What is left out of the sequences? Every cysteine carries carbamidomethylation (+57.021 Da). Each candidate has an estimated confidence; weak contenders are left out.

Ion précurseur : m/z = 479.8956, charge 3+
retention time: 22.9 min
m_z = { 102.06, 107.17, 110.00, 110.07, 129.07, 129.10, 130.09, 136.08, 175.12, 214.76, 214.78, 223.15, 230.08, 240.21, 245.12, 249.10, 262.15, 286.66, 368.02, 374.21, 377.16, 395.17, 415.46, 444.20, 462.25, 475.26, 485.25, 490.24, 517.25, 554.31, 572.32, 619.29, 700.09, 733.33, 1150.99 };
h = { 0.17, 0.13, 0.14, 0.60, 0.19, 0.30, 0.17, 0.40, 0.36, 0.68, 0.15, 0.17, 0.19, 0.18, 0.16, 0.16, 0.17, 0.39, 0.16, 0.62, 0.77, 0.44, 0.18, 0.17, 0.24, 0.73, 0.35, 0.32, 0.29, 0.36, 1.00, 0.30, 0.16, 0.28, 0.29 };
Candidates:
1. EQHIENDPTQAR [90%]
Modified residues: none
Formula: C58H92N20O23
Backbone bonds with an ion: 5 of 11
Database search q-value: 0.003
Protein match: Cilia- and flagella-associated protein 97 (Cfap97, Q6ZPR1)
Organism: Mus musculus
Identified fragments: {"a1": 102.06, "immonium H": 110.07, "y1": 175.12, "int. ND": 230.08, "y5^2+": 286.66, "y3": 374.21, "b3-H2O": 377.16, "b3": 395.17, "y4": 475.26, "b4-H2O": 490.24, "y5-H2O": 554.31, "y5": 572.32, "b5-H2O": 619.29, "b6-H2O": 733.33}

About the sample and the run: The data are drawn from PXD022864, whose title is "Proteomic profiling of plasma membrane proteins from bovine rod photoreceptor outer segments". The study's record names Bos taurus and Mus musculus. Recorded for this sample: material: retina serial section; section number: 2. The protein sample was treated with trypsin for digestion. Instrument: Q Exactive HF; fragmentation: HCD.